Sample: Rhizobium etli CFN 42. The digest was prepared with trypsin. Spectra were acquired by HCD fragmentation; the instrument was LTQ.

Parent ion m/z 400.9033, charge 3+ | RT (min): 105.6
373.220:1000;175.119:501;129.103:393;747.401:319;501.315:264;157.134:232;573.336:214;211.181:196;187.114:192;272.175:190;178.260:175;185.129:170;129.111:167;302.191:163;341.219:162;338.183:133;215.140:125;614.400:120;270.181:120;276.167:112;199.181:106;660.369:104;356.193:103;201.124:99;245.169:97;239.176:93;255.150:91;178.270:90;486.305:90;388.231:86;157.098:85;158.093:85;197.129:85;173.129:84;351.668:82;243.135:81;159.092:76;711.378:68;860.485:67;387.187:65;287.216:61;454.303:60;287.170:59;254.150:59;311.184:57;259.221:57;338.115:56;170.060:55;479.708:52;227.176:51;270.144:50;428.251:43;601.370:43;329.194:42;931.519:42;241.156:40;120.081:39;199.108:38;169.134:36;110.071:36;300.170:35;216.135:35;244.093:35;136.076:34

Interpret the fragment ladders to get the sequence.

The uncharged mass of the precursor at m/z 400.9033 (3+) is 1199.688 Da.

y series (read from the C-terminus; start 19.018, water plus a proton):
y1 175.119: +156.101 = R
y2 276.167: +101.048 = T
y3 373.220: +97.053 = P
y4 486.305: +113.085 = L/I
y5 573.336: +87.031 = S
y6 660.369: +87.033 = S
y7 747.401: +87.032 = S
y8 860.485: +113.084 = L/I
y9 931.519: +71.034 = A
The whole peptide (MH+) lies 269.18 above the last y ion, matching tentatively L/I + R, order unknown

b-ion series, N-terminus onward, starting at 1.007 (a proton):
b(n) 157.098: +156.091 = tentatively R, or G + V, order unknown
b(n) 270.181: +113.083 = L/I
b(n) 341.219: +71.038 = A
b(n) 454.303: +113.084 = L/I

These steps get as far as <gap 156.091>LALSSSLPTR, leaving the gaps open. Read L as L or I.

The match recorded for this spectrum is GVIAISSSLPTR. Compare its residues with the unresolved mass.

156.091: GV, 156.090 by calculation
The peptide's calculated mass is 1199.687 Da.

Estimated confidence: 99%
Annotation:
  175.119 y1 +R
  276.167 y2 +T
  373.220 y3 +P
  187.114 y3^2
  486.305 y4 +L
  573.336 y5 +S
  287.170 y5^2
  660.369 y6 +S
  747.401 y7 +S
  860.485 y8 +I
  931.519 y9 +A
  157.098 b2 +GV
  270.181 b3 +I
  341.219 b4 +A
  454.303 b5 +I
  158.093 y1-NH3
  356.193 y3-NH3
  129.103 a2
  157.134 int(IA-CO)
  173.129 int(IS-CO)
  185.129 int(IA)
  199.108 int(PT)
  201.124 int(IS)